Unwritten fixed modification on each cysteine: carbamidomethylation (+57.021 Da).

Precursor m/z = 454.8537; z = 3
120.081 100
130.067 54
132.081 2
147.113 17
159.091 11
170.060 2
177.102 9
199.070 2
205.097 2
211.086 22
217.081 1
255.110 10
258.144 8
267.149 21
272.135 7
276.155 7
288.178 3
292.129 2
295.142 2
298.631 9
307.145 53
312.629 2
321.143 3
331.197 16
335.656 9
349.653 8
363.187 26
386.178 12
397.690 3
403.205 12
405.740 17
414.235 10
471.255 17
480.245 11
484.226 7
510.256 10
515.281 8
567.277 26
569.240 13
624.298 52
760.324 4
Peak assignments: immonium F = 120.081 | y2-NH3++ = 130.067 | y1 = 147.113 | immonium W = 159.091 | internal GF-CO = 177.102 | internal SE-H2O = 199.070 | internal GF = 205.097 | internal SE = 217.081 | b2-NH3 = 255.110 | y2-H2O = 258.144 | b2 = 272.135 | y2 = 276.155 | internal GFS = 292.129 | b5-H3PO4++ = 321.143 | b6-H3PO4++ = 349.653 | y3 = 363.187 | b3 = 386.178 | y4 = 510.256 | y5 = 567.277 | y6 = 624.298
Candidate peptides:
1) DRNS(ph)WGGFSEK 99%
Mods: phosphorylation on S4 | Monoisotopic mass: 1361.5401 Da | Precursor mass error: -0.6 ppm | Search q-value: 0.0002 | Order taken from the database: D1-R2, S4-W5

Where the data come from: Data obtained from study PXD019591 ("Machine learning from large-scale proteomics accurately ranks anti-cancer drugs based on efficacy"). Sample origin: Homo sapiens. Recorded for this sample: material: cancer cell line. Digestion of the proteins employed trypsin. Mass spectrometer used: Q Exactive Plus.